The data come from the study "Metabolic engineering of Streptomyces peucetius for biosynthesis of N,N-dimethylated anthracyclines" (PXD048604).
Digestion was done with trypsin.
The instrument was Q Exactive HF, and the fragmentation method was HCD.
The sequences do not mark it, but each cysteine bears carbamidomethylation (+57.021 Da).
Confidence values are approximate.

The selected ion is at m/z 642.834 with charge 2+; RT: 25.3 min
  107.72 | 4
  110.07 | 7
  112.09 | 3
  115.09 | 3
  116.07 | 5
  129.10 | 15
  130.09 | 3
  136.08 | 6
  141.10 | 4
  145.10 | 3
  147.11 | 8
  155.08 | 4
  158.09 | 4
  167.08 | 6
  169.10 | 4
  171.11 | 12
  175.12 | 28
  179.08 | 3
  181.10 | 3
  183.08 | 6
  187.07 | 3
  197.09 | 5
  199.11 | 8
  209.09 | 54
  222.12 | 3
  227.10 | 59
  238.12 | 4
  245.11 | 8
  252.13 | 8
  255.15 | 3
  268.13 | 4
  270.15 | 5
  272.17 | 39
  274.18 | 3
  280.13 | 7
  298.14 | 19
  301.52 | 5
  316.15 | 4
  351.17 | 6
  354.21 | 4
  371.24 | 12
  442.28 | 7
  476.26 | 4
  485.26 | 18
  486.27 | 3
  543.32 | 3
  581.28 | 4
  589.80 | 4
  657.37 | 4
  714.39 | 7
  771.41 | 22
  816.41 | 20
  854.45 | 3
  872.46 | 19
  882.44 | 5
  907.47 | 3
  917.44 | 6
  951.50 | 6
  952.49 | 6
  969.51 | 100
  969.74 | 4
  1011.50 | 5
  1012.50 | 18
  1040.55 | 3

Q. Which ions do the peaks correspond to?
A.
175.12 → y1+ +R
274.18 → y2+ +V
371.24 → y3+ +P
442.28 → y4+ +A
543.32 → y5+ +T
657.37 → y6+ +N
714.39 → y7+ +G
771.41 → y8+ +G
872.46 → y9+ +T
969.51 → y10+ +P
485.26 → y10++
1040.55 → y11+ +A
245.11 → b2+ +(+42.01)-TT
316.15 → b3+ +A
158.09 → y1-NH3+
354.21 → y3-NH3+
854.45 → y9-H2O+
951.50 → y10-H2O+
952.49 → y10-NH3+
476.26 → y10-H2O++
227.10 → b2-H2O+
298.14 → b3-H2O+
116.07 → a1+
141.10 → int(AP-CO)
169.10 → int(AP)
171.11 → int(PT-CO)
181.10 → int(PT-H2O)
199.11 → int(PT)
252.13 → int(TAP-H2O)
270.15 → int(TAP)
112.09 → imm. R-NH3

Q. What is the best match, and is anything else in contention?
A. (+42.01)-TTAPTGGNTAPVR
Conf.: 0.99

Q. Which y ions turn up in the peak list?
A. y1, y2, y3, y4, y5, y6, y7, y8, y9, y10 and y11.

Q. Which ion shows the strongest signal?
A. Identity of m/z 969.51: y10+ - the last 10 residues (PTGGNTAPVR), charge 1+.

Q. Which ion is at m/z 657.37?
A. m/z 657.37: y6+, the last 6 residues (NTAPVR), charge 1+.

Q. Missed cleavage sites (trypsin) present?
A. Count: 0.